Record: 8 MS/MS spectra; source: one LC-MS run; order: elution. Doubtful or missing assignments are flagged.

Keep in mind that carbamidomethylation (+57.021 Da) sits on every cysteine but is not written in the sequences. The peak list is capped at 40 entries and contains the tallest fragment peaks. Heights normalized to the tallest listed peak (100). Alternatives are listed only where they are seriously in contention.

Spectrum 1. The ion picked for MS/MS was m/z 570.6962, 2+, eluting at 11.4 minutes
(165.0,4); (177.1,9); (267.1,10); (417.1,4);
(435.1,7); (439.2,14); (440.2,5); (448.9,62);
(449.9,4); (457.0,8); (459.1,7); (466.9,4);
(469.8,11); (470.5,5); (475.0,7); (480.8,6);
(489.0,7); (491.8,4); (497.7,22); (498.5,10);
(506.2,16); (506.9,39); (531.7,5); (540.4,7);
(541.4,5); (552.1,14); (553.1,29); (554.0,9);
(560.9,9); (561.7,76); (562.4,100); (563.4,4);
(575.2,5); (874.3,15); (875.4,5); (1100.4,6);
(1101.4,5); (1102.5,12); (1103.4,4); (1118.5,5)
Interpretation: no reliable match
Measured neutral mass: 1139.378 Da

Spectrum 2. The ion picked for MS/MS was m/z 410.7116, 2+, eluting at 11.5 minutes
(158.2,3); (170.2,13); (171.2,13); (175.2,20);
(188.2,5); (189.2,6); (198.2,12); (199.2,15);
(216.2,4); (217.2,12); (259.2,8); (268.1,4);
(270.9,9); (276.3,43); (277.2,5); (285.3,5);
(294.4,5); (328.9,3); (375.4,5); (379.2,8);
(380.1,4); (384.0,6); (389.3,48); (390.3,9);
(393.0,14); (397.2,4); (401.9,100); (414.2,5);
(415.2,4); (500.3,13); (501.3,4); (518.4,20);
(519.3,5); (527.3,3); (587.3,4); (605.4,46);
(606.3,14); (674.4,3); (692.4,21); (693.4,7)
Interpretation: QSSEITR (95%)
Chemical formula: C32H57N11O14; Explained intensity: 78%; Measured neutral mass: 819.409 Da
Annotated peaks:
401.9,p-H2O^2
389.3,y3
605.4,y5
276.3,y2
692.4,y6
175.2,y1
518.4,y4
199.2,b2-NH3
606.3,y5+i
500.3,y4-H2O
198.2,b2-H2O
390.3,y3+i
259.2,y2-NH3
693.4,y6+i
414.2,b4-H2O
188.2,a2
285.3,b3-H2O
519.3,y4+i
587.3,y5-H2O
216.2,b2
527.3,b5-H2O
158.2,y1-NH3
674.4,y6-H2O

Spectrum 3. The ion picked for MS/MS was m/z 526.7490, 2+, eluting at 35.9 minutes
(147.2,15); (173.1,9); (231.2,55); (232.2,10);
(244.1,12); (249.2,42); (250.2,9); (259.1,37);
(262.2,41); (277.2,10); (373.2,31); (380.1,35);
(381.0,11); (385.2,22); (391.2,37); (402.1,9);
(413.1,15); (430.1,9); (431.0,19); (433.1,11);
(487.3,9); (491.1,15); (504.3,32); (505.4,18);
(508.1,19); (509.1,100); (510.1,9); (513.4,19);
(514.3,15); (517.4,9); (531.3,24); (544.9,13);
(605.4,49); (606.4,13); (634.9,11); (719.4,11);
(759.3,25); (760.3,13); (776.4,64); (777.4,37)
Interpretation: EFGNTLEDK (99%)
Chemical formula: C45H69N11O18; Explained intensity: 53%; Measured neutral mass: 1051.483 Da
Annotated peaks:
776.4,y7
605.4,y5
249.2,a2
262.2,y2
777.4,y7+i
259.1,b2-H2O
391.2,y3
504.3,y4
373.2,y3-H2O
759.3,y7-NH3
531.3,b5-H2O
147.2,y1
760.3,y7-NH3+i
606.4,y5+i
244.1,y2-H2O
719.4,y6
277.2,b2
430.1,b4-H2O

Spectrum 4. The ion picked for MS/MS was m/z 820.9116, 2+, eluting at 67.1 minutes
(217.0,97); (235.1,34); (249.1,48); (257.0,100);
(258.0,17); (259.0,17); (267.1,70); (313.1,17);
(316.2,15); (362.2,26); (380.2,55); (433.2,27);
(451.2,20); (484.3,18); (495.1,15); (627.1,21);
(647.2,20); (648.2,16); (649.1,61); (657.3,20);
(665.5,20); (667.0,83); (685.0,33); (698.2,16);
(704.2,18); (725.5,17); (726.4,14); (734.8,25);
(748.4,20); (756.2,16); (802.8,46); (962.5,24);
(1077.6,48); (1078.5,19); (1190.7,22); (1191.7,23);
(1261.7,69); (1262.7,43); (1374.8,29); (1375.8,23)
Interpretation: EHIALDTLTYSSYK (99%)
Chemical formula: C74H113N17O25; Explained intensity: 44%; Measured neutral mass: 1639.809 Da
Annotated peaks:
267.1,b2
1261.7,y11
380.2,b3
249.1,b2-H2O
1077.6,y9
1262.7,y11+i
1374.8,y12
433.2,b4-H2O
362.2,b3-H2O
962.5,y8
1375.8,y12+i
1190.7,y10
748.4,y6
451.2,b4
647.2,y5
1078.5,y9+i
484.3,y4

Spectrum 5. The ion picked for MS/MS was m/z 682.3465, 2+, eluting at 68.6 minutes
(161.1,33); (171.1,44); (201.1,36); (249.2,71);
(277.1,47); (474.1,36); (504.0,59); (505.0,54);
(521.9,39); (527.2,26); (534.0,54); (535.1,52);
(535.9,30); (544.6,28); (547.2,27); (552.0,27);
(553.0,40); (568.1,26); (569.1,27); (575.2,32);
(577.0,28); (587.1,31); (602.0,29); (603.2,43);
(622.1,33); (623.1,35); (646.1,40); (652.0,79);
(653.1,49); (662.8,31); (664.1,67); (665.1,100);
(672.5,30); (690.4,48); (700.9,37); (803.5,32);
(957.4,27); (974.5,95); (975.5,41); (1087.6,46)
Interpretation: EFLGNLDNNSLK (85%)
Chemical formula: C59H94N16O21; Explained intensity: 29%; Measured neutral mass: 1362.678 Da
Annotated peaks:
974.5,y9
249.2,a2
690.4,y6
277.1,b2
1087.6,y10
975.5,y9+i
575.2,y5
803.5,y7
672.5,y6-H2O
544.6,y10^2
957.4,y9-NH3

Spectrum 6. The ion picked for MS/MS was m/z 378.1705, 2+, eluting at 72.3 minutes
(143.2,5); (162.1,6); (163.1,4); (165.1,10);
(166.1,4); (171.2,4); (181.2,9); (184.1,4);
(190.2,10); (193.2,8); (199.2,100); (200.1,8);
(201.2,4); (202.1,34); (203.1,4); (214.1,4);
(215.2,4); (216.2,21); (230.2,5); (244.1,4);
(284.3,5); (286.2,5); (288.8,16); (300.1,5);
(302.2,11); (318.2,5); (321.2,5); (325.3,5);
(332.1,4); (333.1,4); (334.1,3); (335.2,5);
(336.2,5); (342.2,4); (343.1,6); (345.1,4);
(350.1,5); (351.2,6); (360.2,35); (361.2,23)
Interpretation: no peptide assigned
Measured neutral mass: 754.326 Da

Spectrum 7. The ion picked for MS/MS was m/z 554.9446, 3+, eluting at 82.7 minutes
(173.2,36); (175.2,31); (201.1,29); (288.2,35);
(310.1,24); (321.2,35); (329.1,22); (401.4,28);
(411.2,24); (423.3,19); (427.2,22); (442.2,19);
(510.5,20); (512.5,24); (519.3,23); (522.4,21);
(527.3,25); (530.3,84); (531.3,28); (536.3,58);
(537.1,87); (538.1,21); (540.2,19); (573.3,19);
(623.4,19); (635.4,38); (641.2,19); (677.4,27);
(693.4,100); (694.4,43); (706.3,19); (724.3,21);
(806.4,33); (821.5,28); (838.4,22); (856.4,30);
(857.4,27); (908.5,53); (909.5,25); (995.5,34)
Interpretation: no peptide assigned
Measured neutral mass: 1661.812 Da

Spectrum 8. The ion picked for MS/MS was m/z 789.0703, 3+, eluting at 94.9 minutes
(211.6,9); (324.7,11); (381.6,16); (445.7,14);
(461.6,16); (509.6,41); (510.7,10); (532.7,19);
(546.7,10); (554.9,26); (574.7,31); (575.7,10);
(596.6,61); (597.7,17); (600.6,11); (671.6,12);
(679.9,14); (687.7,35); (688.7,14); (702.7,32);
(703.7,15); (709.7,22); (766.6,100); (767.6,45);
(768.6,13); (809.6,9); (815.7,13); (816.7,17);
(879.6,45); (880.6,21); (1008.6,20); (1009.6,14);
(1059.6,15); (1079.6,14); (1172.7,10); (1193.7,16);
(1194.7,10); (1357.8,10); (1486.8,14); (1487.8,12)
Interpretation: YSPLLLENELNAELGLSGASM[Oxidation]K (99%)
Chemical formula: C103H169N25O36S; Explained intensity: 75%; Measured neutral mass: 2364.189 Da
Annotated peaks:
766.6,y8
596.6,y6
767.6,y8+i
879.6,y9
509.6,y5
687.7,b6
574.7,b5
709.7,y7
880.6,y9+i
1008.6,y10
816.7,b7
381.6,y3
1193.7,y12
461.6,b4
1059.6,b9
1009.6,y10+i
688.7,b6+i
1079.6,y11
1486.8,b13
1487.8,b13+i
1357.8,b12
1194.7,y12+i
1172.7,b10
510.7,y5+i
575.7,b5+i
546.7,a5

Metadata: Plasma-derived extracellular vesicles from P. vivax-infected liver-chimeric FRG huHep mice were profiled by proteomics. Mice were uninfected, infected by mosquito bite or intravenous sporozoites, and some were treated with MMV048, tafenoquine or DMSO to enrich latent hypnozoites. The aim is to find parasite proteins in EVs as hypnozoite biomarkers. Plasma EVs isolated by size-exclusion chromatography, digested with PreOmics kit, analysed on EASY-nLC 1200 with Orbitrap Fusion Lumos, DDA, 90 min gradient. Conditions of this sample: material: plasma extracellular vesicles. Enzymatic digestion was performed using trypsin. Which instrument and fragmentation? Orbitrap Fusion Lumos and HCD. Fragments were measured at unit resolution, so match them within 0.5 m/z.